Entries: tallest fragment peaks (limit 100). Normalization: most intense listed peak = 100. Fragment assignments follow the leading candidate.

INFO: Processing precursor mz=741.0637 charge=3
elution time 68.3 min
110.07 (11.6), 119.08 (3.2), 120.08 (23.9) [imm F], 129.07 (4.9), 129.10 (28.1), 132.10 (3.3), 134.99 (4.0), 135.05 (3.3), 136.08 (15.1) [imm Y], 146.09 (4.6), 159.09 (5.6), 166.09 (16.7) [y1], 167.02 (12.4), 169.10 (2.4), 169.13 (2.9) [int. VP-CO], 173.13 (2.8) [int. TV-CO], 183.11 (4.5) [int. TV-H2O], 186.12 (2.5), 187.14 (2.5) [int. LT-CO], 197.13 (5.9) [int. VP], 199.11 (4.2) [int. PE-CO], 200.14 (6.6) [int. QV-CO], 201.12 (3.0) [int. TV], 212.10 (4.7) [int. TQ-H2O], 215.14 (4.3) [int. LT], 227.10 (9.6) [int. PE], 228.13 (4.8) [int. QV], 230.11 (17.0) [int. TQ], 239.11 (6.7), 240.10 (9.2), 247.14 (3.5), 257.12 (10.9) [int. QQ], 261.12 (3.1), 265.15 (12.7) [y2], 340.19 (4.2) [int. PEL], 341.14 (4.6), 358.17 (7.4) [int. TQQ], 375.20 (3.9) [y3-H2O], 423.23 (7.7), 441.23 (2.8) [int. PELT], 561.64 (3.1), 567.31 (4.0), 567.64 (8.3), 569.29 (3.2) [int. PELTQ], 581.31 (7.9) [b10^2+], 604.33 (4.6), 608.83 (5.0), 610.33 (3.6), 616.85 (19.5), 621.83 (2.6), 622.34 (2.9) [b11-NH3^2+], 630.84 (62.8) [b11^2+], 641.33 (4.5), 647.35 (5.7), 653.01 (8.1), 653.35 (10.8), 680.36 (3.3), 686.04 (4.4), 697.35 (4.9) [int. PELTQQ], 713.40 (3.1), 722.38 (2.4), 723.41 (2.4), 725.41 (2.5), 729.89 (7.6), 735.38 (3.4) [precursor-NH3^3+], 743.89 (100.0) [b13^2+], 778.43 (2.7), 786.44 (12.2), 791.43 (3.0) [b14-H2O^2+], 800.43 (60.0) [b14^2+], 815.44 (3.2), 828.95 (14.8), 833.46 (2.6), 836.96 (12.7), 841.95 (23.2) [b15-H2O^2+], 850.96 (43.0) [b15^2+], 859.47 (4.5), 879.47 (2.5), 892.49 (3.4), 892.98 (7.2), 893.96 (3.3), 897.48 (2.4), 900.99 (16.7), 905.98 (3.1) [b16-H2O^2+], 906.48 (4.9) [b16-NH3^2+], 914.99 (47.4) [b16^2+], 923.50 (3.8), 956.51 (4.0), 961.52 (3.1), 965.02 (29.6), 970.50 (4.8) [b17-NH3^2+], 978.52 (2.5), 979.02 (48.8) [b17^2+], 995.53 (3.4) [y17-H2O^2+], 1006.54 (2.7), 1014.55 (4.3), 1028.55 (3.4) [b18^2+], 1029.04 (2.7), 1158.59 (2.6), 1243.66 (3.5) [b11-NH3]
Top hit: RGSQQYRALTVPELTQQVF
Probability correct: 0.90
Formula: C98H157N29O30
Precursor mass error: +1.9 ppm
Matched intensity: 62%
Cleavages seen: 8 of 18
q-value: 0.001
Protein: Tubulin beta chain (TUBB, P07437)
Location: 276-294
Species: Homo sapiens
Observed mass: 2220.169 Da
Residues the ladder does not order: R1-T10, P12-E13

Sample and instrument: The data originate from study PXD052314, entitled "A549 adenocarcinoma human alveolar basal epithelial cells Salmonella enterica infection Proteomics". Species in the dataset: Escherichia coli and Homo sapiens. Was there a digestion step? No, the peptides were measured without protease treatment. The measurements used Orbitrap Exploris 480 as the mass spectrometer and HCD for fragmentation.